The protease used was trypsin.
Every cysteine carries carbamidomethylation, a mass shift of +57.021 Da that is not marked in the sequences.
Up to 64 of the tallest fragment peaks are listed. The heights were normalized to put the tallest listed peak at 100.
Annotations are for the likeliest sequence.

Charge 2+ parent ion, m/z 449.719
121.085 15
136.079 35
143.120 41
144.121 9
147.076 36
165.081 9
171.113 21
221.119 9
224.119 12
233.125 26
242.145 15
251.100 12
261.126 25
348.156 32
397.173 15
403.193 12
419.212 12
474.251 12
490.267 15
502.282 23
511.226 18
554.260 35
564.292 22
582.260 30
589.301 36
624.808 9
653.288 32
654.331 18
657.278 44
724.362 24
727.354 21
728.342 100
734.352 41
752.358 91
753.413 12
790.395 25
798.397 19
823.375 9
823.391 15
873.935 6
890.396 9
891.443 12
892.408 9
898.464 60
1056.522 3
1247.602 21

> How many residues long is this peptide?
It has 9 residues.

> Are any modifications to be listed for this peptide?
No, none to report.

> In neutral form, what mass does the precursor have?
Subtract 1.00728 from the m/z and multiply the result by 2: 897.423 Da.

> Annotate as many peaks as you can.
147.076 (y2), 397.173 (y4), 657.278 (y6), 171.113 (b2), 242.145 (b3), 589.301 (b6), 752.358 (b7), 823.391 (b8), 734.352 (b7-H2O), 143.120 (a2), 724.362 (a7), 348.156 (int. PYS)

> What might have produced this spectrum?
GIAPYSYAG 99%

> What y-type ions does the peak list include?
y2, y4 and y6.

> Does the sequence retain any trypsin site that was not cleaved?
No missed sites.

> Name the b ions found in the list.
b2, b3, b6, b7 and b8.